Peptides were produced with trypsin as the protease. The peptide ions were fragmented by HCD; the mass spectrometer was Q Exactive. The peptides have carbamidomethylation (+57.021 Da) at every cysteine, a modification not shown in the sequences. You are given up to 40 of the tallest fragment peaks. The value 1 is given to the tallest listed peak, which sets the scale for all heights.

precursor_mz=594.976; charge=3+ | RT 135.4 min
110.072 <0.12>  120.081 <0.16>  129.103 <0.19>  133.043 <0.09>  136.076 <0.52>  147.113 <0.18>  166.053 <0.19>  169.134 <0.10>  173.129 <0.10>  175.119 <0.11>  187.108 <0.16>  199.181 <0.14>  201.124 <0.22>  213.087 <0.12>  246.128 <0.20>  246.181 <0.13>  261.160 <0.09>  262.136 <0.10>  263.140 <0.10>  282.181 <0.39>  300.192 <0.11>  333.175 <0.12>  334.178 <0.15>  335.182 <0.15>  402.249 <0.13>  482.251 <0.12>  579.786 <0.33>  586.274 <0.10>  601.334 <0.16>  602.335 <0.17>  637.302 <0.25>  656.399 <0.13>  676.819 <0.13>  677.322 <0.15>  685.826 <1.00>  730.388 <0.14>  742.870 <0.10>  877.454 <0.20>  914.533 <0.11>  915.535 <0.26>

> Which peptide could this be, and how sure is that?
VSILPDSGHFNVDNIR (confidence 0.99)

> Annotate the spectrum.
175.119 (y1) | 402.249 (y3) | 730.388 (y6) | 877.454 (y7) | 579.786 (y10++) | 637.302 (y11++) | 685.826 (y12++) | 187.108 (b2) | 300.192 (b3) | 676.819 (y12-H2O++) | 282.181 (b3-H2O) | 173.129 (SI-CO internal) | 201.124 (SI internal) | 213.087 (PD internal) | 110.072 (imm. H) | 120.081 (imm. F) | 677.322 (y12-H2O++ 13C)

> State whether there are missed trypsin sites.
Zero.

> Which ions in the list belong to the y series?
y1, y3, y6, y7, y10, y11 and y12.